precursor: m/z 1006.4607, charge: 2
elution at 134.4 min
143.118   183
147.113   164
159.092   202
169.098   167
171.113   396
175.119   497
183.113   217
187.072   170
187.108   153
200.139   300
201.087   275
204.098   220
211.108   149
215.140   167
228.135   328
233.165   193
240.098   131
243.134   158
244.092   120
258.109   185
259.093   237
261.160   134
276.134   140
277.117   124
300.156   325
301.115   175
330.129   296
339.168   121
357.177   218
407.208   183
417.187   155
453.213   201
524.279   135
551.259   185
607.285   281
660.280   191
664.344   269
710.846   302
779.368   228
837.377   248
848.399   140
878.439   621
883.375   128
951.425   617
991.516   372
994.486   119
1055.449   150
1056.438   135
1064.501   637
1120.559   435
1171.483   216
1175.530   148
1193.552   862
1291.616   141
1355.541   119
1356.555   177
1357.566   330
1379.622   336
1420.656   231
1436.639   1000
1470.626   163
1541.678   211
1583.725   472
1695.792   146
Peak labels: 175.119: y1, 407.208: y3, 607.285: y5, 837.377: y7, 951.425: y8, 1064.501: y9, 1193.552: y10, 1379.622: y11, 1436.639: y12, 1583.725: y13, 171.113: b2, 300.156: b3, 1175.530: b10, 143.118: a2, 330.129: internal AEE, 339.168: internal ELN-H2O, 357.177: internal ELN, 159.092: imm. W
Ranked matches:
1. VAEEFGWELNTEAETMR [99%]
Mods: none
Elemental formula: C87H130N22O31S
Calculated monoisotopic mass: 2010.8993 Da
Intensity explained: 43%
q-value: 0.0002
Species: Caenorhabditis elegans
Neutral mass: 2010.907 Da

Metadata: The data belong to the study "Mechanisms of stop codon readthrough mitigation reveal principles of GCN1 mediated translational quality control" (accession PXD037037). The study covers Caenorhabditis elegans and Homo sapiens. Peptides were produced with trypsin as the protease. Note that the data were acquired on Q Exactive HF with HCD fragmentation.